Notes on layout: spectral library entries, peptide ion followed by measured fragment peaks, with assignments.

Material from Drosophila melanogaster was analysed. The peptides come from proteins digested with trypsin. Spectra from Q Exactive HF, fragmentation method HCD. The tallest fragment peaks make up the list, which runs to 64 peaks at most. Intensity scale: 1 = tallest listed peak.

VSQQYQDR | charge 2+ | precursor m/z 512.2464
72.082 1.000 V immonium
72.874 0.050
83.469 0.047
84.045 0.302 Q-NH3 immonium
84.081 0.190
86.097 0.196
101.072 0.424 Q immonium
110.072 0.098
115.260 0.042
117.357 0.041
119.887 0.046
119.910 0.058
119.920 0.044
120.082 0.107
126.200 0.062
129.066 0.044
129.102 0.176
130.087 0.077
136.076 0.113 Y immonium
147.113 0.255
152.741 0.045
159.113 0.220 a2
175.119 0.401 y1
187.109 0.072 b2
198.210 0.044
210.160 0.075
216.099 0.183 internal SQ
216.433 0.042
240.100 0.057
255.111 0.048
268.165 0.043
274.188 0.073
274.258 0.077
290.147 0.106 y2
399.285 0.614
410.190 0.271 y6-H2O²⁺
418.205 0.236 y3
431.420 0.069
431.489 0.092
477.214 0.067
581.270 0.496 y4
691.309 0.055 y5-H2O
692.303 0.100 y5-NH3
703.362 0.084
709.326 0.475 y5
820.359 0.102 y6-NH3
837.383 0.099 y6
839.387 0.049
924.416 0.224 y7
Conf.: near certain, 99%

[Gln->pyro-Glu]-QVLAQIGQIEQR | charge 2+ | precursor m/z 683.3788
101.071 0.070 Q immonium
110.072 0.081
120.081 0.165
136.076 0.020
154.238 0.014
157.133 0.029 internal LA-CO
166.086 0.110
175.119 0.108 y1
183.114 0.015 a2
183.148 0.051
185.128 0.076 internal LA
186.088 0.018 internal GQ
186.425 0.014
197.129 0.021
200.103 0.185 internal AQ
202.155 0.014
211.143 0.059
214.155 0.023
219.149 0.022
223.157 0.016
229.117 0.020
235.107 0.022
251.150 0.092
281.113 0.074
286.151 0.019 y2-NH3
296.197 0.070 a3
299.172 0.029 internal QIG
302.768 0.015
303.177 0.199 y2
313.187 0.160 internal LAQ
324.148 0.026
324.192 0.591 b3
324.234 0.027
367.233 0.051 a4
380.192 0.017
395.173 0.023
395.229 0.356 b4
412.255 0.058 internal VLAQ
432.220 0.138 y3
439.256 0.049
477.263 0.057 y8-H2O²⁺
523.289 0.143 b5
545.304 0.147 y4
560.104 0.014
571.776 0.023
607.292 0.014
615.785 0.018
616.726 0.016
620.273 0.018
636.372 0.056 b6
656.336 0.021 y5-NH3
671.319 0.016
671.812 0.030
673.358 0.083 y5
713.360 0.072 y6-NH3
721.343 0.064
730.385 1.000 y6
730.535 0.021
826.436 0.022 y7-NH3
843.467 0.566 y7
953.532 0.016
954.497 0.075 y8-NH3
971.526 0.233 y8
1042.565 0.091 y9
Conf.: near certain, 99%

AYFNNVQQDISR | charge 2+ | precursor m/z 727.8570
110.072 0.068
120.081 0.777 F immonium
129.103 0.083
136.076 0.719 Y immonium
147.112 0.068
157.133 0.238
173.091 0.140
175.119 0.249 y1
185.128 0.351
197.129 0.053
200.139 0.314
201.087 0.397
204.134 0.058
207.113 0.743 a2
212.102 0.075
215.140 0.056
229.093 0.057 internal NN
235.108 0.464 b2
243.134 0.155
244.092 0.056 internal QD
251.103 0.054
262.118 0.187 internal FN
262.150 0.242 y2
274.228 0.056
298.214 0.074
315.130 0.421
375.235 0.242 y3
376.162 0.141 internal FNN
382.171 0.057
400.219 0.140
413.181 0.053
427.019 0.066
427.257 0.071
428.215 0.056
429.217 0.071
430.212 0.064
446.263 0.069
482.272 0.083
490.267 0.254 y4
517.300 0.066
593.238 0.085 b5-NH3
618.323 0.337 y5
627.295 0.316
692.310 0.053 b6-NH3
733.366 0.082
742.323 0.325
746.381 1.000 y6
756.367 0.064
841.394 0.305
842.409 0.056
845.450 0.471 y7
861.434 0.191
862.430 0.334
942.471 0.078 y8-NH3
959.489 0.543 y8
1024.500 0.201
1025.500 0.430
1027.475 0.272
1056.506 0.174 y9-NH3
1073.534 0.664 y9
1084.497 0.056
1156.514 0.138
1203.574 0.085 y10-NH3
1220.604 0.356 y10
Conf.: near certain, 99%

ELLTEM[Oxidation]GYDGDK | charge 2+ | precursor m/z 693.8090
102.055 0.038 a1
110.072 0.060
129.066 0.031
129.103 0.089 y1-H2O
130.087 0.058 y1-NH3
136.076 0.074 Y immonium
141.066 0.018
147.113 0.108 y1
152.107 0.017
187.144 0.085
197.129 0.270
199.181 0.020
203.103 0.066 internal TE-CO
213.087 0.047 internal TE-H2O
215.139 1.000 a2
215.160 0.021
219.019 0.168
219.045 0.027
225.124 0.133 b2-H2O
226.122 0.018
231.098 0.105 internal TE
243.134 0.522 b2
244.164 0.027
259.075 0.018 internal EM[Oxidation]-H2O
262.138 0.037 y2
277.085 0.020 internal EM[Oxidation]
310.214 0.032
316.095 0.018
319.162 0.264 y3
326.171 0.044
338.207 0.082 b3-H2O
356.217 0.046 b3
378.134 0.033 internal TEM[Oxidation]
421.245 0.116
434.189 0.188 y4
439.255 0.098 b4-H2O
451.159 0.017
453.261 0.017
483.156 0.046 internal M[Oxidation]GYD
484.209 0.018
489.188 0.031
516.203 0.047 y9²⁺
522.290 0.032
550.291 0.059
563.739 0.045 y10-H2O²⁺
597.249 0.067 y5
654.275 0.361 y6
655.289 0.066
737.310 0.210 y7-CH4SO
801.310 0.289 y7
848.342 0.089
866.352 0.180 y8-CH4SO
905.508 0.038
912.336 0.091 y8-H2O
930.352 0.191 y8
967.403 0.338 y9-CH4SO
977.376 0.019
1013.389 0.029 y9-H2O
1031.401 0.457 y9
1041.390 0.019
1062.466 0.020
1080.488 0.170 y10-CH4SO
1126.471 0.038 y10-H2O
1144.481 0.135 y10
Conf.: near certain, 99%

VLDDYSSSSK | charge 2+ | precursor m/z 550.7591
84.045 0.035
84.081 0.220 K-NH3 immonium
86.097 0.789 L/I immonium
87.056 0.040
101.071 0.036
110.072 0.254
115.087 0.217
120.081 0.029
126.214 0.030
129.103 0.283 y1-H2O
130.087 0.178 y1-NH3
136.076 0.147 Y immonium
141.103 0.032
143.082 0.078
147.113 0.246 y1
149.045 0.033
167.082 0.048
175.119 0.243
184.108 0.046
185.165 1.000 a2
200.103 0.029
212.103 0.221
213.160 0.285 b2
218.846 0.369
218.873 0.160
221.085 0.108
225.043 0.125
229.120 0.030 internal LD
234.145 0.051 y2
239.094 0.215
257.161 0.101
260.197 0.109
277.155 0.084
295.103 0.032
299.063 0.039
321.179 0.088 y3
327.129 0.145
369.121 0.030
383.156 0.028
388.258 0.031
408.210 0.131 y4
431.916 0.029
459.293 0.113
470.742 0.084
471.244 0.095
479.255 0.409
487.177 0.040
493.752 0.086
495.243 0.155 y5
530.332 0.165
533.311 0.038
542.220 0.038
570.258 0.031
616.744 0.032
631.374 0.158
658.307 0.170 y6
746.404 0.258
773.328 0.182 y7
843.429 0.032
860.443 0.386
870.346 0.036 y8-H2O
888.357 0.771 y8
957.507 0.103
1001.445 0.170 y9
Conf.: near certain, 99%

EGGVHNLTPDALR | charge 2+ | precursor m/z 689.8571
101.071 0.060
110.072 0.752 H immonium
120.081 0.177
127.086 0.211
129.102 0.178
130.086 0.067
147.112 0.174
159.077 0.057 a2
175.090 0.105
175.119 0.432 y1
187.071 0.267 b2
187.144 0.613 internal LT-CO
198.086 0.064
201.123 0.125
215.139 0.209 internal LT
219.933 0.093
219.960 0.309
227.139 0.115
252.108 0.153 internal HN
268.166 0.126
286.139 0.235
290.078 0.062
297.155 0.121
303.211 0.095
315.165 0.068
319.197 0.067
324.155 0.060
342.165 0.105
359.240 0.550 y3
389.146 0.161
416.211 0.204
423.225 0.064
428.248 0.181
434.213 0.173
452.223 0.167 a5
462.210 0.165 b5-H2O
480.220 0.285 b5
510.266 0.055 y9-NH3²⁺
518.780 0.641 y9²⁺
571.321 0.521 y5
576.251 0.162 b6-H2O
577.247 0.068
594.258 0.165 b6
671.312 0.146
672.363 0.590 y6
672.842 0.116
680.853 0.517 p-H2O²⁺
707.346 0.135 b7
763.353 0.203
775.348 0.103
785.449 0.547 y7
790.384 0.108 b8-H2O
806.411 0.209
808.395 0.160 b8
873.394 0.233
874.390 0.323
882.468 0.118 y8-NH3
891.408 0.112
899.494 1.000 y8
905.477 0.122
927.393 0.171
1036.558 0.296 y9
1125.510 0.128
1190.598 0.053
Conf.: near certain, 99%